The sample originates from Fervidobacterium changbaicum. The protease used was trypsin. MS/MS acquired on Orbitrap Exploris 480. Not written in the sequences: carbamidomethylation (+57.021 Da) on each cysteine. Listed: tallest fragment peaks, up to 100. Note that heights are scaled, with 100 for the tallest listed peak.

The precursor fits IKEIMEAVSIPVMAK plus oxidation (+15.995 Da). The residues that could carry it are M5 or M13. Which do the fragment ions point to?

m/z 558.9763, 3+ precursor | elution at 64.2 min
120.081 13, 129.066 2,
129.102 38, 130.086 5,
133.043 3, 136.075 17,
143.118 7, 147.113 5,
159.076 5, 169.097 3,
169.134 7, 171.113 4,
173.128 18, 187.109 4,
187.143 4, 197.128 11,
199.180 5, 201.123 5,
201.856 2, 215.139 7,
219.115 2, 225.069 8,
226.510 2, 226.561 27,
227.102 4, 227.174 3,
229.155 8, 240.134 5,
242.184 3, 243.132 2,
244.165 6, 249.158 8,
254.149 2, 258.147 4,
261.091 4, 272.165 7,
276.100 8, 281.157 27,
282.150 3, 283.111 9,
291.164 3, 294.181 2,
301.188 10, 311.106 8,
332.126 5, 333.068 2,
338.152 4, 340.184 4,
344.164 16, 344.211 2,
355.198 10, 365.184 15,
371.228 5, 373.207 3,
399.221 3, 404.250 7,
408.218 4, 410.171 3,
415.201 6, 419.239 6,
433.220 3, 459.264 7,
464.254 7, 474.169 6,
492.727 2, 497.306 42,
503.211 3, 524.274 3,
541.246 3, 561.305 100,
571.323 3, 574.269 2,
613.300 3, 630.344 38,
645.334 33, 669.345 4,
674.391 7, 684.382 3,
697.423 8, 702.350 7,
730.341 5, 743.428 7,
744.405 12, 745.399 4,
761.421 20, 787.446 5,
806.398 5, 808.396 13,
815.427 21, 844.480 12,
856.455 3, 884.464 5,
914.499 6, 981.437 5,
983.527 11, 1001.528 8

When tested against y5++ at 281.157, y5 at 561.305 and b7 at 815.427, the placement at M13 holds and the placement at M5 does not. The modification resides on M13; written in full, IKEIMEAVSIPVM(ox)AK.

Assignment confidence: high, 99%
Assignments: {"129.102": "y1-H2O", "130.086": "y1-NH3", "147.113": "y1", "201.123": "y2-NH3", "240.134": "internal-AVS-H2O", "242.184": "b2", "249.158": "y5-CH4SO++", "258.147": "internal-AVS", "281.157": "y5++", "301.188": "y3-CH4SO", "332.126": "internal-MEA", "344.164": "internal-PVM(ox)", "365.184": "y3", "371.228": "b3", "399.221": "b7-H2O++", "408.218": "b7++", "415.201": "internal-PVM(ox)A", "464.254": "y4", "497.306": "y5-CH4SO", "561.305": "y5", "674.391": "y6", "697.423": "y7-CH4SO", "744.405": "b6", "761.421": "y7", "815.427": "b7", "914.499": "b8", "983.527": "b9-H2O", "1001.528": "b9"}
Further peaks fit a co-eluting peptide: M(ox)YYPEPFR [z=2] - b2 311.106, y3 419.239, b3 474.169, y5 645.334, y6 808.396